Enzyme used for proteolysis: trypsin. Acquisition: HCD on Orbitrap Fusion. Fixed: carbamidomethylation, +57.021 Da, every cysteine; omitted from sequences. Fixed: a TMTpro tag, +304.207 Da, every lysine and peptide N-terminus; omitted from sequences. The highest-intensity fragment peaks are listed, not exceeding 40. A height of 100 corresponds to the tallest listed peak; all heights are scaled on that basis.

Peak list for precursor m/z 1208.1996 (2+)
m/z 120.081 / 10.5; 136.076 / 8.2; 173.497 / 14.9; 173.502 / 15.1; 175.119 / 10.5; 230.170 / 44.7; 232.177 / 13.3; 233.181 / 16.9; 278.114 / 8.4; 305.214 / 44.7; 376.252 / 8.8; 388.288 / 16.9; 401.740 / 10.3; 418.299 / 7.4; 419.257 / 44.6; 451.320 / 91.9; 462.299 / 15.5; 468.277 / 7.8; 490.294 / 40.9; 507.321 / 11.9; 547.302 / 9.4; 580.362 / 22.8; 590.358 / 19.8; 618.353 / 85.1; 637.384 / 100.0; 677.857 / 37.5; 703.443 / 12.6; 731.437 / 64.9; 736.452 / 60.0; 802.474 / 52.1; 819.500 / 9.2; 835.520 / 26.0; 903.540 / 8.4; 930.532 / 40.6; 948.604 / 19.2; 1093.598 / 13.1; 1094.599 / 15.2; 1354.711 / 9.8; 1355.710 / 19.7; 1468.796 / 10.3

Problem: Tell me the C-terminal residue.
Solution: K, lysine.

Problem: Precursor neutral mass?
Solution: With 1.00728 as the proton mass, (m/z − 1.00728) × 2 = 2414.385 Da.

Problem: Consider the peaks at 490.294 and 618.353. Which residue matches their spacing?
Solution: That is a gap of 128.059, so it matches glutamine (Q) (residue mass 128.059).

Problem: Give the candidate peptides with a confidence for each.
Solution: NAQLAQYNFILVVGEK
Confidence in the match: very high

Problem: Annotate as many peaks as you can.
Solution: 120.081 is imm. F | 136.076 is imm. Y | 278.114 is int YN | 305.214 is whole tag | 419.257 is b1 | 451.320 is y1 | 462.299 is a2 | 490.294 is b2 | 580.362 is y2 | 590.358 is a3 | 618.353 is b3 | 637.384 is y3 | 703.443 is a4 | 731.437 is b4 | 736.452 is y4 | 802.474 is b5 | 835.520 is y5 | 930.532 is b6 | 948.604 is y6 | 1093.598 is b7 | 1094.599 is b7 13C | 1354.711 is b9

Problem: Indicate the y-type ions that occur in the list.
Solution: y1, y2, y3, y4, y5 and y6.